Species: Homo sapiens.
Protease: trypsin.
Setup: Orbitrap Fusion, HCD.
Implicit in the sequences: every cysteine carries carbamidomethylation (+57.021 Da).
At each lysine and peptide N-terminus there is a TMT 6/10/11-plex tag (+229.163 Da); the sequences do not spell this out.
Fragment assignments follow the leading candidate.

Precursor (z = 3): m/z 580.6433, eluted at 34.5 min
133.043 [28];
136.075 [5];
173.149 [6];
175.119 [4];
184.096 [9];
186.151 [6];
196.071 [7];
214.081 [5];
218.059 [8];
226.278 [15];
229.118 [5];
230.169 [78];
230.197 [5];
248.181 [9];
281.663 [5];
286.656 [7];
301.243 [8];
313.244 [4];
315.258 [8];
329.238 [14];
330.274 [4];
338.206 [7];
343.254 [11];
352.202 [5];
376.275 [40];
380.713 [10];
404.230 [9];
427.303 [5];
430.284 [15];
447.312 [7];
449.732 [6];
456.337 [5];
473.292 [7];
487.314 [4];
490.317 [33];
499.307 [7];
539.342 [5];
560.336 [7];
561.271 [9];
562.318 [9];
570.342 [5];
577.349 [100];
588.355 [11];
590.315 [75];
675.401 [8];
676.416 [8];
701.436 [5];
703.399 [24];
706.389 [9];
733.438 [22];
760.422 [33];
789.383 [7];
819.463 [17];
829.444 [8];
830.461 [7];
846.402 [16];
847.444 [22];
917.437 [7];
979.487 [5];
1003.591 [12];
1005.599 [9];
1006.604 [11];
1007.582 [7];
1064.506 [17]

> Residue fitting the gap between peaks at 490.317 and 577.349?
The interval measures 87.032 and matches serine (S), residue mass 87.032.

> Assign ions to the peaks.
376.275 [y1 +K], 490.317 [y2 +N], 577.349 [y3 +S], 676.416 [y4 +V], 733.438 [y5 +G], 329.238 [b1 +V], 430.284 [b2 +T], 590.315 [b3 +C], 703.399 [b4 +I], 760.422 [b5 +G], 847.444 [b6 +S], 1064.506 [b8 +CG], 473.292 [y2-NH3], 829.444 [b6-H2O], 301.243 [a1], 562.318 [a3], 675.401 [a4], 218.059 [internal CG], 133.043 [imm(C(cam))], 230.169 [cleaved tag]

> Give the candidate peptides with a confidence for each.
{"VTCIGSCGVSNK": 0.99}

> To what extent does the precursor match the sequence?
A theoretical m/z of 580.6443 puts the error at -1.8 ppm.

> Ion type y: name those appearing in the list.
y1, y2, y3, y4 and y5.

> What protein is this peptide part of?
Arrestin domain-containing protein 1 (ARRDC1, Q8N5I2), residues 43 to 54.

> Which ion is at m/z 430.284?
Assignment for m/z 430.284: b2, i.e. the first 2 residues (VT), charge 1+.